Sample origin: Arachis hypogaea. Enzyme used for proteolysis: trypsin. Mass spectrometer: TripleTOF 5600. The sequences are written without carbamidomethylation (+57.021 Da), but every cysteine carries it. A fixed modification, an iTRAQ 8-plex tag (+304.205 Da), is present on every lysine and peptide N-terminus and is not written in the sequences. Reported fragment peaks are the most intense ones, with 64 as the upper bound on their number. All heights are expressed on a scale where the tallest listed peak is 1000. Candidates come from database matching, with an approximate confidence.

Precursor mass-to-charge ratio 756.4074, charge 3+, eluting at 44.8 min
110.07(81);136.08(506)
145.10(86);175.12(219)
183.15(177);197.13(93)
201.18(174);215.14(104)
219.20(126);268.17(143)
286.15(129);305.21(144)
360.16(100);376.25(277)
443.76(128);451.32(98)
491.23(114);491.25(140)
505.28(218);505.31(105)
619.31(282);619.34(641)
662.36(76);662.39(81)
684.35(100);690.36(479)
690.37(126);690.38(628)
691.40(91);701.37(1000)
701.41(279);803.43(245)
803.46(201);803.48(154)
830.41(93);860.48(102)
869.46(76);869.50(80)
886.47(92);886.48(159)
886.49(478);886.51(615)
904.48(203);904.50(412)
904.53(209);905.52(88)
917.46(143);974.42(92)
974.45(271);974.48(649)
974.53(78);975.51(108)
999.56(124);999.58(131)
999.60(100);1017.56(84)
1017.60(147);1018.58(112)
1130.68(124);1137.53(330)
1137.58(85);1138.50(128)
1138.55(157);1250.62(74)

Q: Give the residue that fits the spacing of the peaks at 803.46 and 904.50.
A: A difference of 101.04 is observed; it matches threonine (T), residue mass 101.05.

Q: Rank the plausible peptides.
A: AENALTLLYGSEPIGMQR (0.99)

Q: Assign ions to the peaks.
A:
m/z 175.12: y1
m/z 491.23: y4
m/z 701.37: y6
m/z 830.41: y7
m/z 917.46: y8
m/z 974.48: y9
m/z 1137.53: y10
m/z 1250.62: y11
m/z 376.25: b1
m/z 619.34: b3
m/z 690.37: b4
m/z 803.46: b5
m/z 904.50: b6
m/z 1017.60: b7
m/z 1130.68: b8
m/z 286.15: y2-NH3
m/z 684.35: y6-NH3
m/z 886.49: b6-H2O
m/z 999.58: b7-H2O
m/z 215.14: LT internal
m/z 136.08: immonium Y

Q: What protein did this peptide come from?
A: Clustered mitochondria protein homolog (Ahy_A08g040321, A0A445BZL8), residues 370 to 387 (shared; other genes: 1).

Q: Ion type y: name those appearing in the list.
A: y1, y4, y6, y7, y8, y9, y10 and y11.

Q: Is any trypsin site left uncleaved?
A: Missed sites: 0.

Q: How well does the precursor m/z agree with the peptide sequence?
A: We calculate m/z 756.4051, so the error is +3.1 ppm.